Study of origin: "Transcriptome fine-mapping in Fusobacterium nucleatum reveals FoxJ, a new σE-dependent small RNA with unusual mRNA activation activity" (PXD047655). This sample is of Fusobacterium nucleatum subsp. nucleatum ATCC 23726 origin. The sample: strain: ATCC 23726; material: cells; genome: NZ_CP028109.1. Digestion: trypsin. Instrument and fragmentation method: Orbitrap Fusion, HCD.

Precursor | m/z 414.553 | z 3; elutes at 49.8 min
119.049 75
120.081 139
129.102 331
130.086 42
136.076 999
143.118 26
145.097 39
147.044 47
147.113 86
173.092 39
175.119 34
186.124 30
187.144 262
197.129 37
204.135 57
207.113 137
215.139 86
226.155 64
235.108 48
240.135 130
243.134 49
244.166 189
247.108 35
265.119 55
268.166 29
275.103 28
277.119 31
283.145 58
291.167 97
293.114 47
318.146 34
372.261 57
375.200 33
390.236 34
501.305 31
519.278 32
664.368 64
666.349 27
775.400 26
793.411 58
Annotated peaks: y1-H2O at 129.10; y1-NH3 at 130.09; immonium Y at 136.08; int AT-CO at 145.10; y1 at 147.11; int AT at 173.09; int TL-CO at 187.14; int TL-H2O at 197.13; a2 at 207.11; int TL at 215.14; y2-H2O at 226.16; b2 at 235.11; int LE at 243.13; y2 at 244.17; int EY-CO at 265.12; int EY-H2O at 275.10; int EY at 293.11; b3-H2O at 318.15; y3 at 372.26; y4 at 501.31; y5 at 664.37; y6-H2O at 775.40; y6 at 793.41
Possible sequences:
- YATLEYEKPK: 0.99
Monoisotopic mass: 1240.6340 Da
Matched intensity: 75%
Organism: Fusobacterium nucleatum
Measured neutral mass: 1240.637 Da
Residues the ladder does not order: Y1-A2, T3-L4
Further peaks fit a co-eluting peptide: YFEVSGK [z=2] - y2 at 204.14; y3 at 291.17; y4 at 390.24; y5 at 519.28; y6 at 666.35